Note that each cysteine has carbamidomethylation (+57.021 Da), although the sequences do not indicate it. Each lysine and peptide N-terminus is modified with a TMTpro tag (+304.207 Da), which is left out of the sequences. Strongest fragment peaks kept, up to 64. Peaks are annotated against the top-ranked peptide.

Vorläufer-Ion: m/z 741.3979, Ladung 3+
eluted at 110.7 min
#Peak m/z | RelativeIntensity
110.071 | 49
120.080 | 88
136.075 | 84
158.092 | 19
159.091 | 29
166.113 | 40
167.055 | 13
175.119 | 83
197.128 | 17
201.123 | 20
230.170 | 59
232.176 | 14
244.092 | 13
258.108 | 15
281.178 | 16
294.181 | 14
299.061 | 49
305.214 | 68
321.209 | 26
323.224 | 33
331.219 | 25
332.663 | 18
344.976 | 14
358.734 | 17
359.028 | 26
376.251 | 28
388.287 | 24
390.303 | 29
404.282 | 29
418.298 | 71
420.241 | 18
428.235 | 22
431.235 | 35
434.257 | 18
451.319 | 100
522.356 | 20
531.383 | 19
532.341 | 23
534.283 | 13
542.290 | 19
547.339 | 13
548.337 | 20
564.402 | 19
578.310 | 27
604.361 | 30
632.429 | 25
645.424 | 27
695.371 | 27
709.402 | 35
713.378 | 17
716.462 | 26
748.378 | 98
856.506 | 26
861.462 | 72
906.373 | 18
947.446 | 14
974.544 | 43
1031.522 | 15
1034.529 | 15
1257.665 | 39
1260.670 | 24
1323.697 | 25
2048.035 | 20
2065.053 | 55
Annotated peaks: 175.12 [y1 +R]; 331.22 [y2 +R]; 166.11 [y2 2+]; 332.66 [y5 2+ +MSD]; 376.25 [b1 +A]; 748.38 [b4 +EEN]; 861.46 [b5 +L]; 974.54 [b6 +L]; 158.09 [y1-NH3]; 428.24 [y3-H2O]; 906.37 [y8-NH3]; 305.21 [cleaved tag]
Top candidate: AEENLLLVLGSDMSDRR [90%]
PTMs: only the fixed ones | Error: +1.0 ppm | Matched intensity: 26% | Backbone bonds with an ion: 7 of 16 | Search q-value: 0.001 | Source protein: Conserved oligomeric Golgi complex subunit 4 (Cog4, Q8R1U1) | Neutral mass: 2221.172 Da

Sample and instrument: Organism of origin: Mus musculus. The proteins had been digested by trypsin. Acquired on Orbitrap Fusion Lumos.